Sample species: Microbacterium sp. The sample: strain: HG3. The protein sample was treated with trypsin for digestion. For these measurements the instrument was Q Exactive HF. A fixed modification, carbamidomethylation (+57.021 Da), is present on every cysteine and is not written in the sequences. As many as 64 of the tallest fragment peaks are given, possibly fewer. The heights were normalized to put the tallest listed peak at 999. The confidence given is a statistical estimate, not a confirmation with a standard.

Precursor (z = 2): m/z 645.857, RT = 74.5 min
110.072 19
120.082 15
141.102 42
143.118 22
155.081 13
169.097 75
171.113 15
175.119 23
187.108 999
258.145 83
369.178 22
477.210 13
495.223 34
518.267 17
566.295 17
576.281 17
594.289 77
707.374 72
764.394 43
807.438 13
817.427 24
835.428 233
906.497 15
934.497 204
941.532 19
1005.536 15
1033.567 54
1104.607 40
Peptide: ELHDVLGAVVAPA [0.99]
Mods: none; Chemical formula: C58H95N15O18; Matched intensity: 92%; Observed mass: 1289.699 Da
Fragment ions:
imm H	110.072
LG-CO internal	143.118
y2-H2O	169.097
LG internal	171.113
y2	187.108
y3	258.145
b4-H2O	477.210
b4	495.223
a5	566.295
b5-H2O	576.281
b5	594.289
b6	707.374
b7	764.394
a8	807.438
b8-H2O	817.427
b8	835.428
b9	934.497
b10	1033.567
b11	1104.607